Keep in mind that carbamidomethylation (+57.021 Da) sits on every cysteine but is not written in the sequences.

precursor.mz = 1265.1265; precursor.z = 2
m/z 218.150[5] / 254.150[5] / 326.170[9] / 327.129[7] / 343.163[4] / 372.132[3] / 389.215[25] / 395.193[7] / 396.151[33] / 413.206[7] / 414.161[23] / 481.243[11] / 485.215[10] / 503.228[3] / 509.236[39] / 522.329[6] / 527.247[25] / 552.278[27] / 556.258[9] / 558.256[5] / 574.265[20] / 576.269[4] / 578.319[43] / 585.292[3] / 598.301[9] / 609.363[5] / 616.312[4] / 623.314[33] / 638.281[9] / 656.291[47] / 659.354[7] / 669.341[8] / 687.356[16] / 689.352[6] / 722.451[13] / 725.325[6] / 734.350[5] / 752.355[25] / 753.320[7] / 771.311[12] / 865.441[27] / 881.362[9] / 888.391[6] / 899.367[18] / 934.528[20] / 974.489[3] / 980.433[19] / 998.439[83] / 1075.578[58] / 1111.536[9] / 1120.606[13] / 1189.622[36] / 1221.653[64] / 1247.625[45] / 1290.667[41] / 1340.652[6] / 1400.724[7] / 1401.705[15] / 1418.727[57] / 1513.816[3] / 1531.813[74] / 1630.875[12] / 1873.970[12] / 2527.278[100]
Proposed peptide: (pyro)-QTGGSLEDQVIQTNPILEAYGNAK (very strong, 99%)
Mods: cyclisation to pyroglutamate on the N-terminus
Precursor mass error: -0.4 ppm
Matched intensity: 62%
Bond coverage: 17 of 23
Measured neutral mass: 2528.238 Da
Order taken from the database: Q1-G4, P15-I16, G21-N22, A23-K24
Explained peaks: {"y2": 218.150, "b4": 327.129, "internal DQV": 343.163, "y4": 389.215, "b5-H2O": 396.151, "b5": 414.161, "b6-H2O": 509.236, "b6": 527.247, "y5": 552.278, "y6": 623.314, "b7-H2O": 638.281, "b7": 656.291, "y7-H2O": 734.350, "y7": 752.355, "b8": 771.311, "y8": 865.441, "b9-H2O": 881.362, "b9": 899.367, "b10-H2O": 980.433, "b10": 998.439, "y10": 1075.578, "b11": 1111.536, "y11": 1189.622, "y12": 1290.667, "y13-H2O": 1400.724, "y13-NH3": 1401.705, "y13": 1418.727, "y14-H2O": 1513.816, "y14": 1531.813, "y15": 1630.875, "y17": 1873.970}

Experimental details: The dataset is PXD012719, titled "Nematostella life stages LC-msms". The sample comes from Nematostella vectensis. Eggs dejellied with cysteine; lysis in 8 M urea/ammonium bicarbonate, DTT/iodoacetamide, trypsin digestion, C18 StageTip desalting; nanoUHPLC 180-min gradient on 50 cm PepMap C18, Q Exactive Plus, data-dependent top-15 HCD. Digestion enzyme: trypsin. Note that fragments of known charge are reported as if singly charged.